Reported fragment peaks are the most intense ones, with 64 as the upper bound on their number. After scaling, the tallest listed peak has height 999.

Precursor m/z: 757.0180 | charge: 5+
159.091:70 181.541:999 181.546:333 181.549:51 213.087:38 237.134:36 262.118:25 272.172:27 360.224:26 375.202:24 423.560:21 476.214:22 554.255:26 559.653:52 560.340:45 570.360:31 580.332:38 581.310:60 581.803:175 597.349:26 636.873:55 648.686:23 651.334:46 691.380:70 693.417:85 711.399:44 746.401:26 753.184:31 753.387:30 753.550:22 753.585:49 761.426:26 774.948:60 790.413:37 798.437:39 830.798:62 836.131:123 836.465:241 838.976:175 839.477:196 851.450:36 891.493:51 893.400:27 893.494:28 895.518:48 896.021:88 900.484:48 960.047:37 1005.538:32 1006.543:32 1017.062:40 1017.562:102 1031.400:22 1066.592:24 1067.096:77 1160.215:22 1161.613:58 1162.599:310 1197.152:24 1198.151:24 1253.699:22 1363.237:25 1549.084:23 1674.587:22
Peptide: VATGKLPINHQIIYQLQDVFNLLPDVSLQ(deam)EFVK, good
Calculated mass: 3780.0502 Da | Explained intensity: 43% | Bonds covered: 15 of 32 | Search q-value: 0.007 | Source protein: 26S proteasome non-ATPase regulatory subunit 7 (PSMD7, P51665) | Protein positions: 215-247 | Protein's organism: Homo sapiens | Order not shown by the fragments: V1-L6, P7-Q11, Q17-D18, F20-N21, P24-V26, Q29-K33
Marked peaks: 375.202 internal-FNL; 476.214 internal-DVFN; 559.653 b15^3; 570.360 b6; 580.332 b11^2; 581.803 y10^2; 597.349 b16^3; 636.873 b12^2; 651.334 y5; 693.417 b13^2; 711.399 b19^3; 746.401 y6-H2O; 774.948 b14^2; 798.437 b21^3; 836.131 b22^3; 836.465 b22^3 iso1; 838.976 b15^2; 839.477 b15^2 iso1; 851.450 y7; 895.518 b16^2; 896.021 b16^2 iso1; 1006.543 b27^3; 1017.062 b18^2; 1066.592 b19^2; 1162.599 y10; 1197.152 b21^2; 1253.699 b22^2

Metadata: Sample from Homo sapiens. Experimental condition: strain: HCT116; material: cells; genotype: RPN11 biotin-TEV tagged knock-in; treatment: in situ SDA UV crosslinking. The enzyme used for digestion was trypsin. The experiment used Orbitrap Eclipse as its mass spectrometer.